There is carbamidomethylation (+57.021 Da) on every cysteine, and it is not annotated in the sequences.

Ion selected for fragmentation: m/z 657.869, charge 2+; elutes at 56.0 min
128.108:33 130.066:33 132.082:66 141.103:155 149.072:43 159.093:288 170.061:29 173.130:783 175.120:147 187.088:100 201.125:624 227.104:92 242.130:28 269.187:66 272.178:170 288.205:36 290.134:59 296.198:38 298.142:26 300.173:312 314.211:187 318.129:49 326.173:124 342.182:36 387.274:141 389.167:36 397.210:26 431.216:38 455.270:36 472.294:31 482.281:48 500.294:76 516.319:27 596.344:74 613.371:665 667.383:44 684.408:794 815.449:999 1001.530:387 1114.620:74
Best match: SILWMAPEVIR
Estimated confidence: firm
Monoisotopic mass: 1313.7166 Da
Share of listed intensity explained: 91%
Stretches of unproven order: S1-I2
Peak identities: 175.120 y1 | 288.205 y2 | 387.274 y3 | 516.319 y4 | 613.371 y5 | 684.408 y6 | 815.449 y7 | 1001.530 y8 | 1114.620 y9 | 201.125 b2 | 314.211 b3 | 500.294 b4 | 596.344 y5-NH3 | 667.383 y6-NH3 | 296.198 b3-H2O | 482.281 b4-H2O | 173.130 a2 | 472.294 a4 | 227.104 int. PE | 272.178 int. LW-CO | 290.134 int. WM-CO | 298.142 int. APE | 300.173 int. LW | 318.129 int. WM | 326.173 int. PEV | 389.167 int. WMA | 397.210 int. APEV | 431.216 int. LWM | 159.093 immonium W

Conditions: The analysed material came from Homo sapiens. Fragmentation | HCD.